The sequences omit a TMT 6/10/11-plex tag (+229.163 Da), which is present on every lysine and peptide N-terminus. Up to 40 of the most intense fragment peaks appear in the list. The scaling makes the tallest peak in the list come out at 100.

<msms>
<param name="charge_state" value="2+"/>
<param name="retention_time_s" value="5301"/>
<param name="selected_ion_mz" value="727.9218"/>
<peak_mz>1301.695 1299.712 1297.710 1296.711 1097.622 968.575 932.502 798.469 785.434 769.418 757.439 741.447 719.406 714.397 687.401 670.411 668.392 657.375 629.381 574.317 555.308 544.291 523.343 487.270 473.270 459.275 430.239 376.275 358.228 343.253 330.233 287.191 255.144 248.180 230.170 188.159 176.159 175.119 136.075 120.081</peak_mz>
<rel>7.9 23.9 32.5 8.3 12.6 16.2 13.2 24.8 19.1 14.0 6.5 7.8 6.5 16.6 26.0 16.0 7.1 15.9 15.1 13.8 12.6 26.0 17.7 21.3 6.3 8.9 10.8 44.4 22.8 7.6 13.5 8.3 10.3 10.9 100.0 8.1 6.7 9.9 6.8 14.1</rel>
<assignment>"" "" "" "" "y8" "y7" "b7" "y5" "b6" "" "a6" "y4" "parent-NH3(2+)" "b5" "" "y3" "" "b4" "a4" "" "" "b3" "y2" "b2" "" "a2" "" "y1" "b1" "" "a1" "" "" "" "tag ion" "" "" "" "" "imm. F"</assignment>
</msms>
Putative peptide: QEGIGAFFK
Estimated probability: 99%
Molecular formula: C63[13C]8H109N13[15N]2O17
Calculated mass: 1453.8335 Da
Backbone bonds with an ion: 8 of 8
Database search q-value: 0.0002
Order not shown by the fragments: none

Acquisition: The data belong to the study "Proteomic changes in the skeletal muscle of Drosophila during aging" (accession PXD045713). Material from Drosophila melanogaster was analysed. Conditions of this sample: run type: fraction series; strain: w1118; material: thorax (skeletal muscle), male; mixed conditions: age 1 week and 8 weeks; fraction: 2. Proteolytic enzyme: trypsin. Spectra were recorded on Orbitrap Fusion using HCD fragmentation.